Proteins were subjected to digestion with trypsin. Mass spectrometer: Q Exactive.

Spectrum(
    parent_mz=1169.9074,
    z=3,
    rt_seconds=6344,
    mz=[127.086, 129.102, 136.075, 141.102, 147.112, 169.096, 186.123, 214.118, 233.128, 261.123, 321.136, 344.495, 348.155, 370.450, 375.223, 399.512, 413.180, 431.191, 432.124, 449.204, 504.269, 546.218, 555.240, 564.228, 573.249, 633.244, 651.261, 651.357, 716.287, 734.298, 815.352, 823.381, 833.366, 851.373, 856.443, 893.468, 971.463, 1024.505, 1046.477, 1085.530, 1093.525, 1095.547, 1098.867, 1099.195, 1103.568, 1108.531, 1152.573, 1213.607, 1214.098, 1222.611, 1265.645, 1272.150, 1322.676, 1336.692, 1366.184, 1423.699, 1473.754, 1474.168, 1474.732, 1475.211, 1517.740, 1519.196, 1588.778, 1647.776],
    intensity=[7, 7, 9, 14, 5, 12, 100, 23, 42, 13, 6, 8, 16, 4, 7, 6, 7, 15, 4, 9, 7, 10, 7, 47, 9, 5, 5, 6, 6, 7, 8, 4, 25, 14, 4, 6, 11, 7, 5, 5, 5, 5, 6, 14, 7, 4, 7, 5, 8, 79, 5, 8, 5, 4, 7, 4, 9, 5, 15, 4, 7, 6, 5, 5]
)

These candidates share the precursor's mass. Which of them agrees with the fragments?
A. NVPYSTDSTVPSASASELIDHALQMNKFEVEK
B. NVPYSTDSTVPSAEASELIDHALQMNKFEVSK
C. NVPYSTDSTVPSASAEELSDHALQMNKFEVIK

NVPYSTDSTVPSASASELIDHALQMNKFEVEK, labeled A.

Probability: 99%
Matched peaks:
147.112,y1
375.223,y3
504.269,y4
893.468,y7
1024.505,y8
1152.573,y9
1265.645,y10
1336.692,y11
1473.754,y12
1588.778,y13
1222.611,y22^2
1272.150,y23^2
1322.676,y24^2
1366.184,y25^2
1423.699,y26^2
1517.740,y28^2
1647.776,y30^2
1098.867,y30^3
214.118,b2
129.102,y1-H2O
1213.607,y22-H2O^2
1214.098,y22-NH3^2
1046.477,b10-H2O
186.123,a2
233.128,PY-CO internal
261.123,PY internal
348.155,PYS internal
449.204,PYST internal
564.228,PYSTD internal
651.261,PYSTDS internal
136.075,immonium Y
1099.195,y30^3 13C